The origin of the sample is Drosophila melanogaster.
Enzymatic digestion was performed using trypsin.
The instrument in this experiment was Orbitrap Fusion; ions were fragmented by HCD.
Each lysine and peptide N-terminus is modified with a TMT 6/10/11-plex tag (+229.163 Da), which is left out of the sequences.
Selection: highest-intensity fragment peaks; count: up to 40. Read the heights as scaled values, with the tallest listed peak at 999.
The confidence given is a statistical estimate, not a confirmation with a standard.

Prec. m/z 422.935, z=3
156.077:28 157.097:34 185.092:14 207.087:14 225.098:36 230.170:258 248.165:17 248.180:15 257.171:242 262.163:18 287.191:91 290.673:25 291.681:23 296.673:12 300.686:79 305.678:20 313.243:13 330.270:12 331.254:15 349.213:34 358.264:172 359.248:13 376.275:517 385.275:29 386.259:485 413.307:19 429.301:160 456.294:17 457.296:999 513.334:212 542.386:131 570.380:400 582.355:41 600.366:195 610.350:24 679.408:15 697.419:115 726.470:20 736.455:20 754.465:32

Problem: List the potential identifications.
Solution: GVALPSHK 0.99

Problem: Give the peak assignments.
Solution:
- b3, 457.296
- y1, 376.275
- b2, 386.259
- b4, 570.380
- tag ion, 230.170
- y2++, 257.171
- y2, 513.334
- y3, 600.366
- a2, 358.264
- a3, 429.301
- a4, 542.386
- y4, 697.419
- b1, 287.191
- y3++, 300.686
- y3-H2O, 582.355
- int. SH, 225.098
- y4++, 349.213
- int. PS-CO, 157.097
- b6, 754.465
- y3-H2O++, 291.681
- a6, 726.470
- b6-H2O, 736.455
- y4-H2O, 679.408
- int. SH-H2O, 207.087
- int. PS, 185.092
- y1-NH3, 359.248

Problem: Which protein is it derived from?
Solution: Venom dipeptidyl peptidase 4 (ome, A2RVG6), residues 772 to 779.

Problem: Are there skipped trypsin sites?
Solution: None present.